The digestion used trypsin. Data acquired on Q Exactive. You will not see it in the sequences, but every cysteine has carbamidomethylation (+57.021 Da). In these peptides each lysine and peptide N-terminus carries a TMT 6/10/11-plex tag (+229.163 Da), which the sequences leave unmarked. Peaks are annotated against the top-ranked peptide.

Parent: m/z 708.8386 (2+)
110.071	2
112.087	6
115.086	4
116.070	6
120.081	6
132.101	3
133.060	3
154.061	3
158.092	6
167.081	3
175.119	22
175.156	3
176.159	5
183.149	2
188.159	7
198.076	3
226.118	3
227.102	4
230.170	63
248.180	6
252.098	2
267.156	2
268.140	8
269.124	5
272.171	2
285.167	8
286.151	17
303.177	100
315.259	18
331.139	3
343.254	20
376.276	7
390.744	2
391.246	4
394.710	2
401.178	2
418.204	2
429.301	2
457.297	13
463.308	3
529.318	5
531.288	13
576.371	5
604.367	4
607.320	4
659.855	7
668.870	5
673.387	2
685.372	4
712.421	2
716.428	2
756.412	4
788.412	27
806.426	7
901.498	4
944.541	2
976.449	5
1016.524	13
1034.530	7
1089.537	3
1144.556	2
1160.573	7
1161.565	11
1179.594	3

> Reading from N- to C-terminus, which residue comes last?
Residue: arginine (R).

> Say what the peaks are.
y1 175.119; y2 303.177; y3 418.204; y4 531.288; b1 343.254; b2 457.297; b3 604.367; y1-NH3 158.092; y2-H2O 285.167; y2-NH3 286.151; y3-NH3 401.178; y8-H3PO4 976.449; b4-H3PO4 673.387; b5-H3PO4 788.412; b6-H3PO4 901.498; b7-H3PO4 1016.524; a1 315.259; a2 429.301; a3 576.371; prec-H3PO4++ 659.855; immonium R-NH3 112.087; immonium F 120.081; intact tag 230.170

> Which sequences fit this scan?
- INFS[Phospho]DLDQR (0.99)